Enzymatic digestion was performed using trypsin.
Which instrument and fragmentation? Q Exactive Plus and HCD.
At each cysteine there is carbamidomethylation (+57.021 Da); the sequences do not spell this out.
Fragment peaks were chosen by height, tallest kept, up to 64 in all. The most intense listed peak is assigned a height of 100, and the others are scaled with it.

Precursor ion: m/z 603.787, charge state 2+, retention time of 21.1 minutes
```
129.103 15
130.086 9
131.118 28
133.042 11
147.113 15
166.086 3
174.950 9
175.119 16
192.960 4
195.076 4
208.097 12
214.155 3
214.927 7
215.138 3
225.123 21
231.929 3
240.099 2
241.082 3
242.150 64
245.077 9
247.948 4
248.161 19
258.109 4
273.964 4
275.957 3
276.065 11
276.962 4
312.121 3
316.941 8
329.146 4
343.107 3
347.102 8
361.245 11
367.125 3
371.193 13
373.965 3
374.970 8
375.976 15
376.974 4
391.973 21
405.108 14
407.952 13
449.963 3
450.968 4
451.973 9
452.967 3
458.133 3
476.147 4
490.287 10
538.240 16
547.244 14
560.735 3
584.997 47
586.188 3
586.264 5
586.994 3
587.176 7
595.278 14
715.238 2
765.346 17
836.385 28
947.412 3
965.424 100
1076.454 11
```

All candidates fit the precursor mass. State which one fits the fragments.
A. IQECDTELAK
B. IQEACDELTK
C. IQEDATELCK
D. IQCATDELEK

Option B.

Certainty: secure, 99%
Fragment ions: y1-H2O (129.103), y1-NH3 (130.086), imm. C(cam) (133.042), y1 (147.113), a2 (214.155), internal-LT (215.138), b2-NH3 (225.123), internal-QE-H2O (240.099), b2 (242.150), internal-DE (245.077), y2 (248.161), internal-QE (258.109), internal-CD (276.065), internal-QEA (329.146), internal-ACD (347.102), y3 (361.245), b3 (371.193), internal-CDE (405.108), internal-EACD (476.147), y4 (490.287), y9-H2O 2+ (538.240), y9 2+ (547.244), precursor-NH3 2+ (595.278), y6 (765.346), y7 (836.385), y8-H2O (947.412), y8 (965.424), y9-NH3 (1076.454)